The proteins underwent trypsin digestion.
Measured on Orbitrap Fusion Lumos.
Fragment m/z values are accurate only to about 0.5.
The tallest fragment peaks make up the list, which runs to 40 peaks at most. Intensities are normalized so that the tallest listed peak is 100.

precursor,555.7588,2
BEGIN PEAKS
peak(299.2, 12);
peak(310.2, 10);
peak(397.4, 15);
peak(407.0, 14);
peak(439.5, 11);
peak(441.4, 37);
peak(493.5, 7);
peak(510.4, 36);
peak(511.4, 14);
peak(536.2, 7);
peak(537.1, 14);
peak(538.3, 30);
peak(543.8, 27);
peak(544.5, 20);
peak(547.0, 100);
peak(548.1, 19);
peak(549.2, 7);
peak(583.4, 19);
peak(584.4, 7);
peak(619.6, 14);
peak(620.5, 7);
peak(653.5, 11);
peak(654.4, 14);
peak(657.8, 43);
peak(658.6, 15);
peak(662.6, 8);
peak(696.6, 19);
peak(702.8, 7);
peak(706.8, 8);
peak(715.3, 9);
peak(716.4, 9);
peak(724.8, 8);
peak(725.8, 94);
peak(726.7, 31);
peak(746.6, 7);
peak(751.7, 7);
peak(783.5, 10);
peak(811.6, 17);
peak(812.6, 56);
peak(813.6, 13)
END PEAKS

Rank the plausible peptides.
EGIDWAEYK (99%)

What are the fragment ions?
547.0  p-H2O++
510.4  y4
583.4  b5-H2O
696.6  y5
811.6  y6
511.4  y4 iso1
654.4  b6-H2O
439.5  y3
310.2  y2
783.5  b7-H2O
493.5  y4-NH3
584.4  b5-H2O iso1

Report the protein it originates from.
Ferredoxin--NADP reductase, chloroplastic (SELMODRAFT_272335, D8TDR8), residues 351 to 359; it is shared, with other genes numbering 1.

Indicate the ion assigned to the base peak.
m/z 547.0 corresponds to p-H2O++, i.e. the whole peptide after loss of water.